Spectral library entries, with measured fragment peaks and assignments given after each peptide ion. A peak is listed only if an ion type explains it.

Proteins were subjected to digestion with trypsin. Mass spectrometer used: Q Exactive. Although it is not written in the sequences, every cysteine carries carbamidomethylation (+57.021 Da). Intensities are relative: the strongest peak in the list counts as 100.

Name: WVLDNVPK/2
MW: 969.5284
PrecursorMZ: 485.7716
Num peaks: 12
147.1115 6 y1
159.0903 46 W immonium
226.1531 9 y2-H2O
244.1634 100 y2
258.1578 94 a2
286.1518 15 b2
343.1583 21 int(LDN)
442.2267 14 int(VLDN)
457.2728 6 y4
572.3000 16 y5
685.3830 71 y6
784.4474 23 y7
Match probability: 0.99

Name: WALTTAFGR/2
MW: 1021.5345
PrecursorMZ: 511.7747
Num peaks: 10
159.0903 56 W immonium
175.1174 11 y1
230.1269 42 a2
258.1214 57 b2
379.2057 10 y3
450.2432 17 y4
551.2889 31 y5
652.3359 74 y6
765.4193 100 y7
836.4570 49 y8
Match probability: 0.99